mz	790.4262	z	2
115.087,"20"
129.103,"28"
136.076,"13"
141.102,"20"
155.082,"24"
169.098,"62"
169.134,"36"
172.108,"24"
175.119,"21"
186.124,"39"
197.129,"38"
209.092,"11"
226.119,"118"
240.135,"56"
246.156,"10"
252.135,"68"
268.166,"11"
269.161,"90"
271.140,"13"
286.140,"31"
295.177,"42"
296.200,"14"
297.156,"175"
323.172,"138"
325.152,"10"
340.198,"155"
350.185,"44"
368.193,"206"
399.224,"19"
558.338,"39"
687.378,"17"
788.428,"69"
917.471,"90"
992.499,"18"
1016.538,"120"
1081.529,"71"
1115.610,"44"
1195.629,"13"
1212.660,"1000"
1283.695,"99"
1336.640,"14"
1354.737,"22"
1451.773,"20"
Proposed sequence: AGPAAPVVETEAQIAR, 0.99
Modified residues: none
Molecular formula: C68H114N20O23
Mass error: +0.8 ppm
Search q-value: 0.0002
Taxon: Sordaria macrospora
Residues the ladder does not order: A1-G2, A12-I14
What each peak is: 1212.660 -> y11 | 368.193 -> b5 | 297.156 -> b4 | 340.198 -> a5 | 1016.538 -> y9 | 226.119 -> b3 | 1283.695 -> y12 | 917.471 -> y8 | 269.161 -> a4 | 788.428 -> y7 | 169.098 -> PA internal | 240.135 -> PAA internal | 1115.610 -> y10 | 350.185 -> b5-H2O | 558.338 -> y5 | 197.129 -> PV internal | 169.134 -> PV-CO internal | 155.082 -> GP internal | 1354.737 -> y13 | 175.119 -> y1 | 141.102 -> PA-CO internal | 1451.773 -> y14 | 687.378 -> y6 | 1195.629 -> y11-NH3 | 268.166 -> APV internal | 246.156 -> y2

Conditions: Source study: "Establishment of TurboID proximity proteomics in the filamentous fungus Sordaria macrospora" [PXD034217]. This one is from Sordaria macrospora. Conditions of this sample: material: mycelium; medium: Sordaria Westergaard's medium with 50 nM biotin and 40 mg/L arginine; time: 4 days growth; treatment: biotin boost 10 µM, 30 min; extract: biotin affinity purification (Strep-Tactin). Proteins were proteolysed with trypsin. Instrument | Q Exactive HF. Multiply charged fragments may be listed at their singly charged m/z, since the data were charge-deconvoluted.